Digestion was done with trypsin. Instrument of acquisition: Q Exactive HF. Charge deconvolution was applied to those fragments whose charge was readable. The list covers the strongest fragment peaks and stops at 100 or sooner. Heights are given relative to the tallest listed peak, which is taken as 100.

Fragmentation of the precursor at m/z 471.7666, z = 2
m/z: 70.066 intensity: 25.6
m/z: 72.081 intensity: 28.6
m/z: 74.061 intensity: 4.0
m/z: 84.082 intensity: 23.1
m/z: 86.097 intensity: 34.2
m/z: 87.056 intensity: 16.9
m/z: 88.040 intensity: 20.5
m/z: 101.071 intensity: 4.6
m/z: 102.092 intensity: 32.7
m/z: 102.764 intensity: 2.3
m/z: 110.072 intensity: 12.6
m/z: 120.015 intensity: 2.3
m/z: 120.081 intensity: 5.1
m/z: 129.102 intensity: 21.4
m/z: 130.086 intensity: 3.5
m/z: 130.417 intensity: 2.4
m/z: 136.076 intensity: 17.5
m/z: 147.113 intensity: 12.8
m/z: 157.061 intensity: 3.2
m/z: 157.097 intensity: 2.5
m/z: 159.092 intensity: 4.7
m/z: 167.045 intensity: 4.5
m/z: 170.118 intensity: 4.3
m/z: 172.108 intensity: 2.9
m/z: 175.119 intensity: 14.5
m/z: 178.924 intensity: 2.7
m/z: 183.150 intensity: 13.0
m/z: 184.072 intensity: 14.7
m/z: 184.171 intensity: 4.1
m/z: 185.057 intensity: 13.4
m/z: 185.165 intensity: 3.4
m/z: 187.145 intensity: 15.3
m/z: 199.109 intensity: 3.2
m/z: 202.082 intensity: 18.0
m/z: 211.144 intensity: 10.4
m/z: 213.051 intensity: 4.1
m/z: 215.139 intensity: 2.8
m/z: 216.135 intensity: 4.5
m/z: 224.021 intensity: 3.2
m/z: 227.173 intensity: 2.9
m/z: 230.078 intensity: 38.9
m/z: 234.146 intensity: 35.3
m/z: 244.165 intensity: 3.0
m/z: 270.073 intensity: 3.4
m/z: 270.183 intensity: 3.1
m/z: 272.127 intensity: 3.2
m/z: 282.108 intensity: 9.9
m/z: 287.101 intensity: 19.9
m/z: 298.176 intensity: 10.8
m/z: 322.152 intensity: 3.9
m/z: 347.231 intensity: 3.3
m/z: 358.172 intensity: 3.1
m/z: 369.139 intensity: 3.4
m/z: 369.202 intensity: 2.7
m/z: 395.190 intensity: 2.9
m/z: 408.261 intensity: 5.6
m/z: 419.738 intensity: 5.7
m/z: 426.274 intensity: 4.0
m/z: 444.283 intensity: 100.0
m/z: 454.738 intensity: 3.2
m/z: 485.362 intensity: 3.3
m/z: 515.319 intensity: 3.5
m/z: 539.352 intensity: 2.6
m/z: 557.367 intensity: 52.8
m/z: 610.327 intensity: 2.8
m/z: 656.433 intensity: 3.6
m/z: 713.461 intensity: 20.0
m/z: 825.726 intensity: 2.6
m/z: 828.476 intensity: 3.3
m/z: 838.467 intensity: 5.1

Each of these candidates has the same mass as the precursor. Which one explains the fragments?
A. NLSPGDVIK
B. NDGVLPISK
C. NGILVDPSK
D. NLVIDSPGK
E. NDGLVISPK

NDGVLPISK, listed as B. The matched b and y ions number 2 for A, 10 for B, 3 for C, 2 for D and 8 for E.

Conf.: 0.99
Labelled peaks: 147.113 [y(1)], 234.146 [y(2)], 347.231 [y(3)], 444.283 [y(4)], 557.367 [y(5)], 656.433 [y(6)], 713.461 [y(7)], 828.476 [y(8)], 230.078 [b(2)], 287.101 [b(3)], 129.102 [y(1)-H2O], 130.086 [y(1)-NH3], 216.135 [y(2)-H2O], 426.274 [y(4)-H2O], 539.352 [y(5)-H2O], 270.183 [y(5)-H2O++], 213.051 [b(2)-NH3], 270.073 [b(3)-NH3], 369.139 [b(4)-NH3], 87.056 [a(1)], 202.082 [a(2)], 157.097 [GV internal], 183.150 [LP-CO internal], 211.144 [LP internal], 272.127 [DGV internal], 298.176 [PIS internal], 70.066 [Imm-P], 72.081 [Imm-V], 84.082 [Imm-K-NH3], 86.097 [Imm-L/I], 88.040 [Imm-D]